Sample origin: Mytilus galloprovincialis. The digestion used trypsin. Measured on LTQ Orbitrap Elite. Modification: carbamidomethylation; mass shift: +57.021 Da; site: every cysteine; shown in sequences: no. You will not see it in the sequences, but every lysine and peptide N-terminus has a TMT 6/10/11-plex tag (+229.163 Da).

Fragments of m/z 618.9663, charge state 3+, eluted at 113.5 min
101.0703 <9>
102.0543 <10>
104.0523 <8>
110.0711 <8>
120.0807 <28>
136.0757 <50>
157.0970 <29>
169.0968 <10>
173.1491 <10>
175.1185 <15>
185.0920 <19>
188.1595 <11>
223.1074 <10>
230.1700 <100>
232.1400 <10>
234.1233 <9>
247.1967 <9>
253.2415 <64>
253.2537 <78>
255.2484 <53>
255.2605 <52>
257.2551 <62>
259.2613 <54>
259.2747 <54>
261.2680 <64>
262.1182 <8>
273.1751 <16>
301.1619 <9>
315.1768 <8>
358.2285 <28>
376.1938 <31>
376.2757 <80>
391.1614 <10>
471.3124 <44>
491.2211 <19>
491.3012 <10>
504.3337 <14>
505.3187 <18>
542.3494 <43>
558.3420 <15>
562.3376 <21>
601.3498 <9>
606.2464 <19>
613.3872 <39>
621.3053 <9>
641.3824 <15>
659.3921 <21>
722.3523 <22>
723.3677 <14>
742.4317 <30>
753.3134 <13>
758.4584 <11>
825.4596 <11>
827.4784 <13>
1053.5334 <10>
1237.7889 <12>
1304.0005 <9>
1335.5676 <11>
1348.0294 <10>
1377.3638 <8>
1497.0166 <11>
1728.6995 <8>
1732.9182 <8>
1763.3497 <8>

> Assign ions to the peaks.
immonium Q (101.07); immonium E (102.05); immonium M (104.05); immonium F (120.08); y1 (175.12); tag ion (230.17); y2 (232.14); y3-H2O (301.16); b1 (358.23); y4 (376.19); b2 (471.31); y5 (491.22); b3 (542.35); y6 (606.25); b4 (613.39); b5 (742.43); y7 (753.31); b6-H2O (825.46)

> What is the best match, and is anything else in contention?
#1 QLAAETQMFDDGSGR - firm, 99%

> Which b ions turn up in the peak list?
b1, b2, b3, b4 and b5.

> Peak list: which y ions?
y1, y2, y4, y5, y6 and y7.